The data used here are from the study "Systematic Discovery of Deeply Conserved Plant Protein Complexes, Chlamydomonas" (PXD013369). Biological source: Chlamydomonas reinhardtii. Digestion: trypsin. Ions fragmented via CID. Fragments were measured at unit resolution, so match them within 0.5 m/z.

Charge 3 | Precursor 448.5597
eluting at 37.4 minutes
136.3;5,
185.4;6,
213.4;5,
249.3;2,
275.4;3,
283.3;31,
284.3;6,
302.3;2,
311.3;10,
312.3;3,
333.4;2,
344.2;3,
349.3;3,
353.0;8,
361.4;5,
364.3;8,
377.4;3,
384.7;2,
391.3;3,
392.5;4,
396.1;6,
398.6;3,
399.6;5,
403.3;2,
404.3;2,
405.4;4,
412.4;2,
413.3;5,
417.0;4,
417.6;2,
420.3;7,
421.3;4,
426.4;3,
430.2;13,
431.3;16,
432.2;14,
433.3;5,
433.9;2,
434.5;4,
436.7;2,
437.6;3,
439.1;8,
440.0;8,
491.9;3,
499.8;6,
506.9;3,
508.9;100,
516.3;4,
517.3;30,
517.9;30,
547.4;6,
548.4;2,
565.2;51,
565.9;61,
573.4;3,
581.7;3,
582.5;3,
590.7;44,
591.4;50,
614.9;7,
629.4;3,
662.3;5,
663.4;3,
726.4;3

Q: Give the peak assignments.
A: 361.4 y3; 547.4 y4; 517.3 y8++; 590.7 y9++; 311.3 b2; 283.3 a2; 548.4 y4 13C

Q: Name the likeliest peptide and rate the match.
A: YFQDKDWTLK (confidence 99%)

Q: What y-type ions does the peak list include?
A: y3, y4, y8 and y9.

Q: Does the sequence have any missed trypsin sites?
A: Yes: after K5 (1 in all).

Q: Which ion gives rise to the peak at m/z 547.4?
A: m/z 547.4, ion y4, the last 4 residues (WTLK), charge 1+.

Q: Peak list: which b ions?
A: b2.